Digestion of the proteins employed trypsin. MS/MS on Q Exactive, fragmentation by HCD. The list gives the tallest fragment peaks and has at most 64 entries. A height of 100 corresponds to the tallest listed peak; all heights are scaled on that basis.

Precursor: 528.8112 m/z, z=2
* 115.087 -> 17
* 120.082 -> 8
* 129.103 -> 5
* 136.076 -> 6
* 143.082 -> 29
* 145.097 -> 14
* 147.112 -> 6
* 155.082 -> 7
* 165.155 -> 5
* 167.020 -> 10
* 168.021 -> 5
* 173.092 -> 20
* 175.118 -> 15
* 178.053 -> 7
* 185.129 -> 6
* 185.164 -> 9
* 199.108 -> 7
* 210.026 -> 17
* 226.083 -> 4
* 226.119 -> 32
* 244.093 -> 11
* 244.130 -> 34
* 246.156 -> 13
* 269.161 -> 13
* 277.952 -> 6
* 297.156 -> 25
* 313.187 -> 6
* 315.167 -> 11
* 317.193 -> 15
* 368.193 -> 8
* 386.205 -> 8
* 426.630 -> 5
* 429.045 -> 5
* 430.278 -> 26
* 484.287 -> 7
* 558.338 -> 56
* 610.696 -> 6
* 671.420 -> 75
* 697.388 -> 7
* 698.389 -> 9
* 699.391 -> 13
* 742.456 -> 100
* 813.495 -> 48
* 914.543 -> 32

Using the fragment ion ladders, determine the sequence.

For the precursor at m/z 528.8112 in charge state 2+, the neutral mass is 1055.608 Da.

y ladder, read from the C-terminal end, beginning with water plus a proton (19.018):
y1 175.118: +156.100 = R
y2 246.156: +71.038 = A
y3 317.193: +71.037 = A
y4 430.278: +113.085 = L/I
y5 558.338: +128.060 = Q
y6 671.420: +113.082 = L/I
y7 742.456: +71.036 = A
y8 813.495: +71.039 = A
y9 914.543: +101.048 = T
MH+ exceeds the last y ion by 142.07, corresponding to a mass that would fit A + A

We read the b series from the N-terminus, starting from a proton (1.007):
b2 143.082: +142.075 = a mass that would fit A + A
b3 244.130: +101.048 = T
b4 315.167: +71.037 = A
b5 386.205: +71.038 = A

So far the sequence reads <gap 142.075>TAALQLAAR, with masses in place of the unread parts. Mass does not tell L from I, so L stands for either.

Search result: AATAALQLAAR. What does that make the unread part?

142.075 Da is AA, whose residues add up to 142.074.
The whole peptide comes to 1055.609 Da, against 1055.608 measured.

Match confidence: confident, 99%
Assigned peaks:
742.456	y7
671.420	y6
558.338	y5
813.495	y8
244.130	b3
914.543	y9
226.119	b3-18
143.082	b2
430.278	y4
297.156	b4-18
173.092	int(AT)
115.087	a2
317.193	y3
175.118	y1
145.097	int(AT-28)
246.156	y2
315.167	b4
368.193	b5-18
386.205	b5
155.082	int(AT-18)
484.287	y10-18^2
313.187	int(ALQ)
185.129	int(AL)